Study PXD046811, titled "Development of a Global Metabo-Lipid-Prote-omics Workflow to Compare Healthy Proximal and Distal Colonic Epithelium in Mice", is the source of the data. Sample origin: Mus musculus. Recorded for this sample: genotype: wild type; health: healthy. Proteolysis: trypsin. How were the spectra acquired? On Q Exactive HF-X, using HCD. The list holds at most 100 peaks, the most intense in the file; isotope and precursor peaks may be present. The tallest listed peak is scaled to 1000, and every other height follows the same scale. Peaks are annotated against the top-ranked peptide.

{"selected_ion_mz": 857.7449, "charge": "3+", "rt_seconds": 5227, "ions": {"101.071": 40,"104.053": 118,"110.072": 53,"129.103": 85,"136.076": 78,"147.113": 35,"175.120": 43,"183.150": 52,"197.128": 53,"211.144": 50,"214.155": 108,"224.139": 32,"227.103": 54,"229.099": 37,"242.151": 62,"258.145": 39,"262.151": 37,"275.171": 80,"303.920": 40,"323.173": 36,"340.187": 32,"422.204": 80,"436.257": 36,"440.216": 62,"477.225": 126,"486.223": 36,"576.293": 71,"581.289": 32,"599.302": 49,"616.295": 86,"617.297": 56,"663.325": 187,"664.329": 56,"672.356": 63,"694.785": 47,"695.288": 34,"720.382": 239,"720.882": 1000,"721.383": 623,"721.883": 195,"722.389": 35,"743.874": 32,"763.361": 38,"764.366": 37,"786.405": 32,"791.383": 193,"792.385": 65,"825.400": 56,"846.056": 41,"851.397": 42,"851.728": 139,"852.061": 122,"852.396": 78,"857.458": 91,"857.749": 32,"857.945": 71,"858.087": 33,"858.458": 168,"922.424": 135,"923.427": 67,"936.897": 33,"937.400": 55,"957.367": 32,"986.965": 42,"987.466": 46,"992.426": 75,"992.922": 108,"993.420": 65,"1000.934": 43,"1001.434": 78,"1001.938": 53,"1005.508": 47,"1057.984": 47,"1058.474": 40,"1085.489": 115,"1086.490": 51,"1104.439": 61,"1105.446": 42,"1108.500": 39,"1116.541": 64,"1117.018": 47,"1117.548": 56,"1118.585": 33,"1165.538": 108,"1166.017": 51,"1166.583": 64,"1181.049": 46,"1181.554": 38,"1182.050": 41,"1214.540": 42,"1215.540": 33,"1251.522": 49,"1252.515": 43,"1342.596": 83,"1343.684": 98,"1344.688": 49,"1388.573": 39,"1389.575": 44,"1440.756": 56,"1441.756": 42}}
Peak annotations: y7 = 791.383, y6 = 663.325, y8 = 922.424, y4 = 477.225, imm M = 104.053, y9 = 1085.489, y12 = 1342.596, imm Y = 136.076, y5 = 576.293, y8 isotope = 923.427, y7 isotope = 792.385, internal LGA = 242.151, y6 isotope = 664.329, b8 = 825.400, a2 = 183.150, y9 isotope = 1086.490, b2 = 211.144, b6 = 599.302, y21²⁺ = 1181.049, y17²⁺ isotope = 987.466, y1 = 175.120, y17²⁺ = 986.965, y10 = 1214.540, y21²⁺ 2nd isotope = 1182.050, imm Q = 101.071, y21²⁺ isotope = 1181.554, internal PEGTT = 486.223, y10 isotope = 1215.540, parent³⁺ isotope = 858.087, b6-H2O = 581.289, parent³⁺ = 857.749, b14²⁺ = 743.874, b3 = 340.187
Shortlist:
1. LPEGTTPEKYLGAEYMQSVGNMR, probability 0.99
Modifications: none; Calculated monoisotopic mass: 2570.2145 Da; Mass error: -0.6 ppm; Matched intensity: 27%; Backbone bonds with an ion: 13 of 22; Precursor neutral mass: 2570.213 Da